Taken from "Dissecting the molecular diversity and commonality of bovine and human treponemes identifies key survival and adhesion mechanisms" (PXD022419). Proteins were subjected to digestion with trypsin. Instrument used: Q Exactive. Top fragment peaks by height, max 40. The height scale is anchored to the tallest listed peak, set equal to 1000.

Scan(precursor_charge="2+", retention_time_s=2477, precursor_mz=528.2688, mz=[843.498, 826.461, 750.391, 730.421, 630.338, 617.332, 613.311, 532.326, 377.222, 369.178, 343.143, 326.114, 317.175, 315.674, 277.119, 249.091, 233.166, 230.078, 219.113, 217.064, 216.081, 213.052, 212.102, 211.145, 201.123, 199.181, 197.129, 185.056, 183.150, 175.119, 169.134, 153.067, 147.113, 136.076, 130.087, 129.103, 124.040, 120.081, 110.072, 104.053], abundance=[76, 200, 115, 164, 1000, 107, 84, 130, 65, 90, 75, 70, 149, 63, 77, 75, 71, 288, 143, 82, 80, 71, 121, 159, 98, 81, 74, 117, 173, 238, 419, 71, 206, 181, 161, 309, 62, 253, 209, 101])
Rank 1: DNPVPNMLR
Probability: 90%
Could also be: none close
PTMs: none
Formula: C44H74N14O14S
Bond coverage: 3 of 8
From protein: Putative nickel insertion protein (TPE_0826, S5ZL69)
Residues: 288-296
Neutral mass: 1054.523 Da
Peak identities:
630.338 y5
230.078 b2
175.119 y1
826.461 y7
104.053 immonium M
613.311 y5-NH3
343.143 internal-PNM
213.052 b2-NH3
315.674 y5 2+